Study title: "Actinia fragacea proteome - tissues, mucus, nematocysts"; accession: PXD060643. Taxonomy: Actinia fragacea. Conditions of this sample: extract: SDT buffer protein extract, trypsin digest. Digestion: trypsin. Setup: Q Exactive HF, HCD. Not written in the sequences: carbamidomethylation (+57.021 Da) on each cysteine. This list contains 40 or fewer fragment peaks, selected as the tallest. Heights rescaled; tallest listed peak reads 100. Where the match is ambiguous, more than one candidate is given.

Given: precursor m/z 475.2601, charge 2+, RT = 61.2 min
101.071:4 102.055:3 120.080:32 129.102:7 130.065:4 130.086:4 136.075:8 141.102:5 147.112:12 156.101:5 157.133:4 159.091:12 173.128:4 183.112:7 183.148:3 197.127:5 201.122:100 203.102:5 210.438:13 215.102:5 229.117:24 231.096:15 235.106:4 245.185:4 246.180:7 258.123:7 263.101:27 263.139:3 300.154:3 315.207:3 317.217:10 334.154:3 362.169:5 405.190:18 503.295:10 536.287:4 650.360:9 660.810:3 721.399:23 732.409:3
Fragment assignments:
immonium F 120.080
y1-H2O 129.102
y1-NH3 130.086
y1 147.112
immonium W 159.091
a2 201.122
b2 229.117
y2 246.180
internal-WA 258.123
b3 300.154
y3 317.217
internal-FW 334.154
internal-AFW 405.190
y4 503.295
y5 650.360
y6 721.399
Sequences that fit: {"DLAFWAVK": "99%"}
Chemical formula: C47H68N10O11
Calculated mass: 948.5069 Da
Precursor error: -1.3 ppm
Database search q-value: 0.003
From protein: Alpha-adducin-like (LOC116296815, A0A6P8HWJ8)
Protein positions: 289-296
Specificity: one end was not made by the enzyme
Residues whose order the peaks leave open: D1-L2